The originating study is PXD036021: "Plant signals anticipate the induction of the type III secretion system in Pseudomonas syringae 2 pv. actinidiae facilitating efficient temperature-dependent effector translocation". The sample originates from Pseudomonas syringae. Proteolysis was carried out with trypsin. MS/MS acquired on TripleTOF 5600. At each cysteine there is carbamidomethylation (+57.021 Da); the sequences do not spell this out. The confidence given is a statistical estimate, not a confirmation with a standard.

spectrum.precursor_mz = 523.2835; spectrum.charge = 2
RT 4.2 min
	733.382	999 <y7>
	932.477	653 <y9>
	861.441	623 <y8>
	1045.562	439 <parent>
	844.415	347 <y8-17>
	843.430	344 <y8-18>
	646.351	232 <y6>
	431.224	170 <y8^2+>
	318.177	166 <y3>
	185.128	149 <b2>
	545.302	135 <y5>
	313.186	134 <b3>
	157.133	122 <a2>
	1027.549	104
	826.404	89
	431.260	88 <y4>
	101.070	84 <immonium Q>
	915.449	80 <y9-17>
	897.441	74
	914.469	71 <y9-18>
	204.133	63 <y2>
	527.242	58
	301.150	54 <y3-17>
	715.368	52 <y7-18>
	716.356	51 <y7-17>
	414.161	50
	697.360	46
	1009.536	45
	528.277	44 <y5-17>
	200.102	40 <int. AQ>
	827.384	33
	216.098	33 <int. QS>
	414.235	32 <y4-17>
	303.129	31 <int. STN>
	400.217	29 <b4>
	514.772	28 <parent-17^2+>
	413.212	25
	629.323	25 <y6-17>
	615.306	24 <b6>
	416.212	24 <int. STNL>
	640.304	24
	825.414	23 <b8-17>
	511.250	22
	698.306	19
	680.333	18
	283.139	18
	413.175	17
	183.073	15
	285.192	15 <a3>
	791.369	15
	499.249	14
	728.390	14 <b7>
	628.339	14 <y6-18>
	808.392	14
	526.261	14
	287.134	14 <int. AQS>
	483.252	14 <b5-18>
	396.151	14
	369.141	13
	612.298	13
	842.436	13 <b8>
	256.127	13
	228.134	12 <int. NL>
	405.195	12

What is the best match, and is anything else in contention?
IAQSTNLNGK [99%]

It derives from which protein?
Flagellin (hag, A0A2K4WSQ1), residues 126 to 135 (shared; other genes: 2).